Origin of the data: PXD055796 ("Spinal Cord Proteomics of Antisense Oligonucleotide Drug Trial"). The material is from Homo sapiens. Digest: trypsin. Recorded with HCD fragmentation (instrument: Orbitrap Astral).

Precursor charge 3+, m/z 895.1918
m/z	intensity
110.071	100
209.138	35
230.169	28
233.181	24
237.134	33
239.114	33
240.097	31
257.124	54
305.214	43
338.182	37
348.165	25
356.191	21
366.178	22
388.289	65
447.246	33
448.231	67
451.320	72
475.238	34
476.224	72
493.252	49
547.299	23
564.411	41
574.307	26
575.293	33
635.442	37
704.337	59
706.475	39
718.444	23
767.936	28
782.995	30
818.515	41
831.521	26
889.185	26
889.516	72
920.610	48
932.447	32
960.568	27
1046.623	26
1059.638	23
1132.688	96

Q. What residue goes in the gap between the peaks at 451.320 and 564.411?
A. Gap of 113.091 observed, consistent with residue mass 113.084 for leucine or isoleucine (L/I).

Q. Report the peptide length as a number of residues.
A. Number of residues: 19.

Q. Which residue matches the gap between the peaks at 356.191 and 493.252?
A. The spacing comes out at 137.061. That corresponds to histidine (H), residue mass 137.059.

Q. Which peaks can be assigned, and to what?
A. 451.320 = y1 | 564.411 = y2 | 635.442 = y3 | 706.475 = y4 | 920.610 = y6 | 1132.688 = y8 | 782.995 = y9^2 | 818.515 = y10^2 | 1046.623 = y14^2 | 257.124 = b2 | 356.191 = b3 | 493.252 = b4 | 475.238 = b8^2 | 239.114 = b2-18 | 240.097 = b2-17 | 338.182 = b3-18 | 476.224 = b4-17 | 574.307 = b5-18 | 575.293 = b5-17 | 704.337 = b6-17 | 932.447 = b8-17 | 767.936 = b11-17^2 | 889.185 = prec-18^3 | 889.516 = prec-17^3 | 209.138 = int(VH-28) | 237.134 = int(VH) | 348.165 = int(HVE-18) | 366.178 = int(HVE) | 718.444 = int(DVAK(+304.21)) | 110.071 = imm. H | 305.214 = tag ion

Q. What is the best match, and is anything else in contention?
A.
* QQVHVELDVAK(+304.21)PDLTAALK(+304.21) | very high

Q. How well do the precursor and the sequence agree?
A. Using the theoretical m/z of 895.1928, one obtains an error of -1.1 ppm.

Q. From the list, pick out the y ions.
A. y1, y2, y3, y4, y6, y8, y9, y10 and y14.